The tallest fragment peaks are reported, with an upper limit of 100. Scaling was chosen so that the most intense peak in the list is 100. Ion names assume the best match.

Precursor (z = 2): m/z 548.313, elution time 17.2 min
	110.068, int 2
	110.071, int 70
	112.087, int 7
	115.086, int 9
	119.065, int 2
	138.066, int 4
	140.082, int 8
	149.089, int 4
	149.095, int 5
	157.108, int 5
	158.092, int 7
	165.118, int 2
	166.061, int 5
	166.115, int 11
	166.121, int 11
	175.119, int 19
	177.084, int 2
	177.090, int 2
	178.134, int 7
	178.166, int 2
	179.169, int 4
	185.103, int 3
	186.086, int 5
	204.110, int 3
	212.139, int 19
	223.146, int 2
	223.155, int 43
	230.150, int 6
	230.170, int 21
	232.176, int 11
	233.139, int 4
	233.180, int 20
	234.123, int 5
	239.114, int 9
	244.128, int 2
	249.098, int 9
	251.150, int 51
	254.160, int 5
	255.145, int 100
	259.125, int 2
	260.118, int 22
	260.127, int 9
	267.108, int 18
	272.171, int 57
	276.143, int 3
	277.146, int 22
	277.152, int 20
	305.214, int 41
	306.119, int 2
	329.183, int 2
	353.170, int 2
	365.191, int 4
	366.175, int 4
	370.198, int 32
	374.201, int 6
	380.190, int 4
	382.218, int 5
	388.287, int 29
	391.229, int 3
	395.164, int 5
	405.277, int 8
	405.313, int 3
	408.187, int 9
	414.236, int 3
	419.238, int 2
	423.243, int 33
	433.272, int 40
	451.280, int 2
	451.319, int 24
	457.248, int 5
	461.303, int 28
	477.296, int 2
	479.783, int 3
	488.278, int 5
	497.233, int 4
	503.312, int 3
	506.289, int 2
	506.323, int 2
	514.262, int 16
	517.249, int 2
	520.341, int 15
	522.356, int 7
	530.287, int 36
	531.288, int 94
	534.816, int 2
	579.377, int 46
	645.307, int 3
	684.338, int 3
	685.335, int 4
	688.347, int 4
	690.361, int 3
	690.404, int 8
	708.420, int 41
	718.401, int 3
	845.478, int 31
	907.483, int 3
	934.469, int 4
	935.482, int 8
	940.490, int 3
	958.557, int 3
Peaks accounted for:
451.319,y(1)
522.356,y(2)
579.377,y(3)
708.420,y(4)
845.478,y(5)
423.243,y(5)(2+)
958.557,y(6)
479.783,y(6)(2+)
251.150,b(2)
517.249,b(4)
645.307,b(6)
690.404,y(4)-H2O
414.236,y(5)-H2O(2+)
233.139,b(2)-H2O
370.198,b(3)-H2O
223.155,a(2)
380.190,internal LHE
395.164,internal HEGA
110.071,imm H
305.214,intact tag
Assignment: HLHEGAK[TMTpro] [near certain]
Mods: a TMTpro tag on K7; Calculated monoisotopic mass: 1094.6157 Da; Bonds covered: 6 of 6; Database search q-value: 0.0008; Residues the ladder does not order: none

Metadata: Sample organism: Homo sapiens. The protein sample was treated with trypsin for digestion. Instrument and fragmentation method: Orbitrap Exploris 480, HCD.